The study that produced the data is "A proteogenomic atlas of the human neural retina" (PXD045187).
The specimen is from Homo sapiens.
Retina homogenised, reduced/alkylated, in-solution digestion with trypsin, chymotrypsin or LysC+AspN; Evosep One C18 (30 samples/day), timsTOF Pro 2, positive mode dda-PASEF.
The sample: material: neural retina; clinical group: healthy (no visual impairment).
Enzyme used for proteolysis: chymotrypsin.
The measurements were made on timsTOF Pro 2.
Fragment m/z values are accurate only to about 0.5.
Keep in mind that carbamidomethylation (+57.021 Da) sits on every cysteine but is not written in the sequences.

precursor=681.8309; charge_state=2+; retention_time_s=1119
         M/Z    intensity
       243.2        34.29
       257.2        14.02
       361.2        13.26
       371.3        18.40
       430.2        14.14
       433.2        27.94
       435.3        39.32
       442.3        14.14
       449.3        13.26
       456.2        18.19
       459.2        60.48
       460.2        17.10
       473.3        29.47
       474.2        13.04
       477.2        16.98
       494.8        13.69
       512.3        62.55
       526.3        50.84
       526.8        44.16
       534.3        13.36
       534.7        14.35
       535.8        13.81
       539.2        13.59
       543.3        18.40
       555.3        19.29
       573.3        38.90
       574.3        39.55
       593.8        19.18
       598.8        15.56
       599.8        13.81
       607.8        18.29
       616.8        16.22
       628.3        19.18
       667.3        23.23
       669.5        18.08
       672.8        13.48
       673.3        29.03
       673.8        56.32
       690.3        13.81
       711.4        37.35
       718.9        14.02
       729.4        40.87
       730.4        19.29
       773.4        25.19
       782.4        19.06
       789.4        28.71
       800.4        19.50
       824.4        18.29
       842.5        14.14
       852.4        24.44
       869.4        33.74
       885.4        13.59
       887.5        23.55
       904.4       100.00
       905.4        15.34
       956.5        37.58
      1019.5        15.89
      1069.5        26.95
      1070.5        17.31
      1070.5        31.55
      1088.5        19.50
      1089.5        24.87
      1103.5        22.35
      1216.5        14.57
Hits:
  VKLTTDMDPSQQ: 99%
Mods: none; Matched intensity: 29%; Stretches of unproven order: V1-T4, D6-M7, P9-S10
Fragment ions: 459.2 -> y(4) | 574.3 -> y(5) | 442.3 -> b(4) | 543.3 -> b(5) | 789.4 -> b(7) | 904.4 -> b(8) | 1088.5 -> b(10) | 1216.5 -> b(11) | 257.2 -> y(2)-H2O | 526.3 -> b(5)-NH3 | 887.5 -> b(8)-NH3 | 1070.5 -> b(10)-H2O | 672.8 -> p-H2O^2+ | 460.2 -> y(4) M+1 | 905.4 -> b(8) M+1